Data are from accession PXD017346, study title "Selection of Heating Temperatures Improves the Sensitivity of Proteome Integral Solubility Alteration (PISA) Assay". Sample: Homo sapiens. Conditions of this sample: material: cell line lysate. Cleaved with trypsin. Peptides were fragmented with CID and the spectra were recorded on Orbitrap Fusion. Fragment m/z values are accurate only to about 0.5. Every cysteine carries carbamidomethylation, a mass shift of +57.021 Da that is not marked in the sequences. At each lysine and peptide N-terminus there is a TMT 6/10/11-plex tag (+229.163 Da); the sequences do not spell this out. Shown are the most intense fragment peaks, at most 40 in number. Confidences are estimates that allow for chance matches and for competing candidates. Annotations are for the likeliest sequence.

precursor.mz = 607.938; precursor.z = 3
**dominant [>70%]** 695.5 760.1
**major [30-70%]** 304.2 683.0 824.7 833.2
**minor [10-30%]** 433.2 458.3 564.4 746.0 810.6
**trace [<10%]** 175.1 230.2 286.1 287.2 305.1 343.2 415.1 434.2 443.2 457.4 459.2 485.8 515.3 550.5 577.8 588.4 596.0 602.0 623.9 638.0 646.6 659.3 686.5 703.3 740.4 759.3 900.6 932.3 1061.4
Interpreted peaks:
175.1 → y1+ +R
304.2 → y2+ +E
433.2 → y3+ +E
683.0 → y11++
740.4 → y12++ +D
343.2 → b1+ +L
458.3 → b2+ +D
515.3 → b3+ +G
703.3 → b5+ +MG
564.4 → b8++ +CLE[+21.9819]
638.0 → b9++ +F
695.5 → b10++ +D
760.1 → b11++ +E
824.7 → b12++ +E
286.1 → y2-H2O+
434.2 → y3+ iso1
459.2 → b2+ iso1
Top candidate: LDGMGCLEFDEER plus a sodium ion in place of a proton (+21.982 Da), site not determined (confidence 90%)